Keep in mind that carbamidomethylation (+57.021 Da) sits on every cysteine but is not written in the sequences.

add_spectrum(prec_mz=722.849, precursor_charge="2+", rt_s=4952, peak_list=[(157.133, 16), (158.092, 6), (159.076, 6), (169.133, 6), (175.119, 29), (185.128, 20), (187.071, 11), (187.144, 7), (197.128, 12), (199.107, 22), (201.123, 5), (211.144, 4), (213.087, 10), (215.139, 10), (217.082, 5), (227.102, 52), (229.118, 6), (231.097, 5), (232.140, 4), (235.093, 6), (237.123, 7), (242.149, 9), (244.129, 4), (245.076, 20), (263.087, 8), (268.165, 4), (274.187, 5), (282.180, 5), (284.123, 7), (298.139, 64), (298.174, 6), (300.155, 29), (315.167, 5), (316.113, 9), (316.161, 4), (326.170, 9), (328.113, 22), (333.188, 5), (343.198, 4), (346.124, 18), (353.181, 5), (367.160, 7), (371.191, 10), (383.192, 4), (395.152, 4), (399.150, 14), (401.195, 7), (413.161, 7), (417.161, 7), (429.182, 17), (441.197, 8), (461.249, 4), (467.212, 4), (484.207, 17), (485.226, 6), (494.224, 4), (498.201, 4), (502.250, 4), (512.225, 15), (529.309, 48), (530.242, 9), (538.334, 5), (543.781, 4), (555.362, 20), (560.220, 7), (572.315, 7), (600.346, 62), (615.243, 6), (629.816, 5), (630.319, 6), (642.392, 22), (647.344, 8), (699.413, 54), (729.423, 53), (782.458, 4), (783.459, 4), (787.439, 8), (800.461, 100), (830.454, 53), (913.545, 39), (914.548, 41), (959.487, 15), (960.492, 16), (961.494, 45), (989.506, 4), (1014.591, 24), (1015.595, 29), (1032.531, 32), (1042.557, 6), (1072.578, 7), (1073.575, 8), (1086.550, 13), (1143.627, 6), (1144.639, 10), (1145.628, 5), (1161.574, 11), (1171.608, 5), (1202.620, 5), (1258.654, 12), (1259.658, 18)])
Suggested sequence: DAPEAMMVAPVTGR
Est. probability: 99%
Modified residues: none
Explained intensity: 35%
Source protein: Na(+)-translocating NADH-quinone reductase subunit A (nqrA, Q5LLJ1)
Residues: 64-77
Observed mass: 1443.683 Da
Assignments: y1-NH3 (158.092); a2 (159.076); y1 (175.119); b2 (187.071); y2 (232.140); int(VAP) (268.165); b3 (284.123); int(APE) (298.139); int(PVT) (298.174); y3-NH3 (316.161); y3 (333.188); b4-H2O (395.152); int(PEAM) (429.182); b5 (484.207); y5 (529.309); int(PEAMM) (560.220); y6 (600.346); b6 (615.243); y12^2 (629.816); y12^2 isotope (630.319); y7 (699.413); y8 (830.454); y9 (961.494); y10 (1032.531); y11 (1161.574)
Likely co-fragmented peptide: LADETIASSPLAVR (2+), giving b2 (185.128); y2 (274.187); b3 (300.155); b5 (530.242); y5 (555.362); y6 (642.392); y7 (729.423); y8 (800.461); y9 (913.545); y10 (1014.591); y11 (1143.627); y12 (1258.654)

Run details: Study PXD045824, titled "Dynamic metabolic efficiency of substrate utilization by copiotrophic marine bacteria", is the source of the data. Organisms in this study: Alteromonas macleodii and Ruegeria pomeroyi DSS-3. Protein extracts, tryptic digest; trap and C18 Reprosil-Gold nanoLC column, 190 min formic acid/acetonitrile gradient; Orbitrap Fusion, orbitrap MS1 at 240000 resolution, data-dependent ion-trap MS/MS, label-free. Proteins were subjected to digestion with trypsin. Acquisition instrument: Orbitrap Fusion.